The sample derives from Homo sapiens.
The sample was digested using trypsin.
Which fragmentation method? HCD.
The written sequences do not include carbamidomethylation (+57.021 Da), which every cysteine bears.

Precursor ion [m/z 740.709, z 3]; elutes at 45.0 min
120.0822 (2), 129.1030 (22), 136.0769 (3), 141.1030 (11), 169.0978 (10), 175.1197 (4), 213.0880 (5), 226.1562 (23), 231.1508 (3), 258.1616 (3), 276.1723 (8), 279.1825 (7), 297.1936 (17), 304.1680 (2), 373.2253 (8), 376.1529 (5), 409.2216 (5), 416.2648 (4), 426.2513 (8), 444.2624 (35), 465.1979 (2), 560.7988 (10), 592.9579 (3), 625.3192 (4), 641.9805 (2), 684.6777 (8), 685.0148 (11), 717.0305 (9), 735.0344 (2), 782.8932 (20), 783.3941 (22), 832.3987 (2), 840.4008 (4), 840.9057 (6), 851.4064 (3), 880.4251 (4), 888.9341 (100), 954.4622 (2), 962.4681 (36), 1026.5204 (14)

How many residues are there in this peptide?
It has 20 residues.

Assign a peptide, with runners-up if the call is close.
{"APKFPDSVEELRAAGNESFR": "near certain"}

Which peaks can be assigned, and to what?
ion	m/z
y1	175.1197
y3	409.2216
y8	851.4064
y10^2+	560.7988
y11^2+	625.3192
y14^2+	782.8932
y15^2+	840.4008
y16^2+	888.9341
y17^2+	962.4681
y17^3+	641.9805
y18^2+	1026.5204
y18^3+	684.6777
y19^3+	717.0305
b2	169.0978
b3	297.1936
b4	444.2624
y16-NH3^2+	880.4251
b3-H2O	279.1825
b4-H2O	426.2513
b9-NH3	954.4622
a2	141.1030
a4	416.2648
parent-NH3^3+	735.0344
internal PD	213.0880
internal PK	226.1562
internal KF	276.1723
internal PKF	373.2253
immonium F	120.0822
y18^3+ isotope	685.0148
y14^2+ isotope	783.3941
y15^2+ isotope	840.9057